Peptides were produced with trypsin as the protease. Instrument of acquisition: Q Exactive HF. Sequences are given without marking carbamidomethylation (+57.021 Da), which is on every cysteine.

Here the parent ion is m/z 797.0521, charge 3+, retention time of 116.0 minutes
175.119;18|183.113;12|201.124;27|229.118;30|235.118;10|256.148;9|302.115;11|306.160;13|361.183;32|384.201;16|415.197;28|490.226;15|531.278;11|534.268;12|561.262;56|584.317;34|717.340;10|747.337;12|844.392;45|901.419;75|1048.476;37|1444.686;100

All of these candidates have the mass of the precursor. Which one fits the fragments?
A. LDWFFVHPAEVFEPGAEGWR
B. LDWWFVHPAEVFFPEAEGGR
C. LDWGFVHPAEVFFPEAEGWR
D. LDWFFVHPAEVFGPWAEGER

D - LDWFFVHPAEVFGPWAEGER.

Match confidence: very high, 99%
Fragment matches: y1 at 175.119; y3 at 361.183; y4 at 490.226; y5 at 561.262; y6 at 747.337; y7 at 844.392; y8 at 901.419; y9 at 1048.476; y13 at 1444.686; b2 at 229.118; b3 at 415.197; a2 at 201.124; HP internal at 235.118; DW internal at 302.115; FVH internal at 384.201